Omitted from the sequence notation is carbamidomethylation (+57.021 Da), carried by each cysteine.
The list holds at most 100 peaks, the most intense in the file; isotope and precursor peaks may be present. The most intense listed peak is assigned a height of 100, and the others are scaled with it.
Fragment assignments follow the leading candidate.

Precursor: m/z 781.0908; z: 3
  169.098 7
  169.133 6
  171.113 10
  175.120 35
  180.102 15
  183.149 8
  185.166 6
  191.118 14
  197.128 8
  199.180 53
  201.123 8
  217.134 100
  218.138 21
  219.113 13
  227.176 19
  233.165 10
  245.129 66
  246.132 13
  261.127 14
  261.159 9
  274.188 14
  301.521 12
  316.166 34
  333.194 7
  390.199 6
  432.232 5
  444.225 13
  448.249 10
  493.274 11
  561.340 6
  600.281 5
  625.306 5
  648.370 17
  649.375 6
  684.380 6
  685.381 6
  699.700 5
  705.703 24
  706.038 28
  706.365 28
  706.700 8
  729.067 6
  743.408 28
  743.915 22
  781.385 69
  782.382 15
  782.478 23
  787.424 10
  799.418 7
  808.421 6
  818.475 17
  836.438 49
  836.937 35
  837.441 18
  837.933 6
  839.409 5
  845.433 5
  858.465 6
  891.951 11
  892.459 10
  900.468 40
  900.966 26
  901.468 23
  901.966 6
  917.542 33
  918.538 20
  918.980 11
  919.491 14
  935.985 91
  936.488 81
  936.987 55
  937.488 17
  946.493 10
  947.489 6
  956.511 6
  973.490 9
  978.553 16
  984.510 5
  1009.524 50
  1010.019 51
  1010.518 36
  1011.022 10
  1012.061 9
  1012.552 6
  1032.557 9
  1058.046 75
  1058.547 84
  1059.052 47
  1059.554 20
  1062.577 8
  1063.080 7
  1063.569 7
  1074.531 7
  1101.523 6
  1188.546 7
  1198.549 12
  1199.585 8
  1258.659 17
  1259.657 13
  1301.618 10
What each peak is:
mz,ion
175.120,y1+
448.249,y4+
561.340,y5+
648.370,y6+
818.475,y8+
917.542,y9+
1032.557,y10+
1258.659,y12+
743.408,y14++
836.438,y16++
900.468,y17++
935.985,y18++
1009.524,y19++
1058.046,y20++
705.703,y20+++
227.176,b2+
180.102,y3-H2O++
799.418,y15-NH3++
891.951,y17-NH3++
199.180,a2+
171.113,int. GL
191.118,int. FA-CO
201.123,int. LS
217.134,int. PF-CO
219.113,int. FA
245.129,int. PF
316.166,int. PFA
444.225,int. PFAQ
218.138,int. PF-CO isotope
246.132,int. PF isotope
649.375,y6+ isotope
706.038,y20+++ isotope
743.915,y14++ isotope
836.937,y16++ isotope
837.441,y16++ 2nd isotope
892.459,y17-NH3++ isotope
900.966,y17++ isotope
901.468,y17++ 2nd isotope
901.966,y17++ 3rd isotope
918.538,y9+ isotope
936.488,y18++ isotope
936.987,y18++ 2nd isotope
937.488,y18++ 3rd isotope
1010.019,y19++ isotope
1010.518,y19++ 2nd isotope
1011.022,y19++ 3rd isotope
1058.547,y20++ isotope
1059.052,y20++ 2nd isotope
1059.554,y20++ 3rd isotope
1259.657,y12+ isotope
Match: LLPFAQGEARPEDVGLSLATTR (prob. 0.99)
Elemental formula: C103H169N29O33
Theoretical neutral mass: 2340.2438 Da
Explained intensity: 75%
Backbone bonds with an ion: 14 of 21
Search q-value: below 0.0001
Precursor neutral mass: 2340.251 Da

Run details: Origin (species): Streptomyces peucetius subsp. caesius. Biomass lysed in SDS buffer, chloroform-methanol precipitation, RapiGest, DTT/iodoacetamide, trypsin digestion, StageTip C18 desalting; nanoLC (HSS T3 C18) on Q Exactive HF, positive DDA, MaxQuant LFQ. The enzyme used for digestion was trypsin. The measurements used Q Exactive HF as the mass spectrometer and HCD for fragmentation.